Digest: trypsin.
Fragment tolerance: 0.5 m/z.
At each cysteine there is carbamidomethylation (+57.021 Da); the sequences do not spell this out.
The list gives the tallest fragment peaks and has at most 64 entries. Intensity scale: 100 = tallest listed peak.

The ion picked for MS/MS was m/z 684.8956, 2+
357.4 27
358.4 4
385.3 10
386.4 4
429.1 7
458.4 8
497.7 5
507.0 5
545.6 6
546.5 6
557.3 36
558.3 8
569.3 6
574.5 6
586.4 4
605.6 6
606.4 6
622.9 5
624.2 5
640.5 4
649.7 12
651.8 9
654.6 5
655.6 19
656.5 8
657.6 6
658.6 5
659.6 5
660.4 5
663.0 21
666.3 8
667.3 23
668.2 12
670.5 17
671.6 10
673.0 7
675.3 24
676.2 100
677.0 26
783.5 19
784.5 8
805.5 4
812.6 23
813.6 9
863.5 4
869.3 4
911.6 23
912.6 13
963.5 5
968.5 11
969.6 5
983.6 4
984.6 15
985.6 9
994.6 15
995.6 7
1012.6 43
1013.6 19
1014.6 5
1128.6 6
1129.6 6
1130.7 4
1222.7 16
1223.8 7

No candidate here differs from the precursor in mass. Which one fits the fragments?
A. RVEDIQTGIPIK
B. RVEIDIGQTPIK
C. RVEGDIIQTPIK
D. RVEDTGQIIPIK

RVEGDIIQTPIK, choice C. The number of matched b and y ions is 9 for A, 12 for B, 14 for C and 10 for D.

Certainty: 0.99
Annotated peaks: parent-H2O^2 (676.2) | b(9) (1012.6) | b(5) (557.3) | y(3) or a(3) (357.4) | b(8) (911.6) | y(7) (812.6) | b(9)+i (1013.6) | b(7) (783.5) | b(6) (670.5) | b(11) (1222.7) | y(9) (984.6) | b(9)-H2O (994.6) | b(8)+i (912.6) | b(3) (385.3) | y(7)+i (813.6) | y(9)+i (985.6) | y(4) (458.4) | b(7)+i (784.5) | b(5)+i (558.3) | b(11)+i (1223.8) | y(5)-NH3 (569.3) | y(5) (586.4)